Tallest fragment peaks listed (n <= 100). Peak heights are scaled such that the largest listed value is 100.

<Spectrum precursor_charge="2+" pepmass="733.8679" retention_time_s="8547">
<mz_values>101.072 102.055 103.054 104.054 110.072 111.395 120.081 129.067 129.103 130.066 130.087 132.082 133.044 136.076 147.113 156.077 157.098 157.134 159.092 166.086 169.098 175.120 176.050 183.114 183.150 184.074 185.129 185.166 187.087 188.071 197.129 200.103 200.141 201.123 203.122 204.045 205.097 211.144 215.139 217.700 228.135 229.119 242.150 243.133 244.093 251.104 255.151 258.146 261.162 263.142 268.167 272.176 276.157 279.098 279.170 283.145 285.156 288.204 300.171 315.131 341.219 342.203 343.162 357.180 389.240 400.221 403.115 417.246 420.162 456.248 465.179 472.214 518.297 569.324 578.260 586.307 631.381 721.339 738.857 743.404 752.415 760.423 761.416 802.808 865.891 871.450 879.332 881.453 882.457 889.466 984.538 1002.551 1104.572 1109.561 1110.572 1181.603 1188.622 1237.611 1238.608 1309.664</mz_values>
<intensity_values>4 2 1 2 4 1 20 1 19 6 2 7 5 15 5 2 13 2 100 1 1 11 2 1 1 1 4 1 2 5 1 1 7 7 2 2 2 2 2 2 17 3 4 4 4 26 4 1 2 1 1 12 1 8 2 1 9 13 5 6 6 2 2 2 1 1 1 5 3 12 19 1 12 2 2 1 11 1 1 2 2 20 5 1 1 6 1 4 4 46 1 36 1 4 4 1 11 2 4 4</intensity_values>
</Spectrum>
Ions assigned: 175.120 is y1 +R | 288.204 is y2 +L | 417.246 is y3 +E | 518.297 is y4 +T | 631.381 is y5 +L | 760.423 is y6 +E | 889.466 is y7 +E | 1002.551 is y8 +L | 1188.622 is y9 +W | 279.098 is b2 +DY | 465.179 is b3 +W | 578.260 is b4 +L | 400.221 is y3-17 | 871.450 is y7-18 | 984.538 is y8-18 | 586.307 is y9-17^2 | 251.104 is a2 | 197.129 is int LT-18 | 215.139 is int LT | 243.133 is int LE | 272.176 is int WL-28 | 300.171 is int WL | 102.055 is imm E | 136.076 is imm Y | 159.092 is imm W
Suggested sequence: DYWLEELTELR (prob. 0.99)
Formula: C67H99N15O22; Calculated mass: 1465.7089 Da; Matched intensity: 57%; Bond coverage: 9 of 10; Protein: phosphoenolpyruvate carboxykinase (GTP) (NEMVEDRAFT_v1g166166, A7S416); Precursor neutral mass: 1465.721 Da; Residues whose order the peaks leave open: D1-Y2

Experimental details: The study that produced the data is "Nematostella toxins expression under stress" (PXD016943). Species of origin: Nematostella vectensis. Three female polyps per tube frozen in liquid nitrogen, lysed in 8 M urea/400 mM ammonium bicarbonate, centrifuged, BCA assay; 10 µg protein analysed by LC-MS/MS on Q Exactive Plus, label-free quantification, technical triplicates. For digestion, trypsin was used. The fragmentation method was HCD.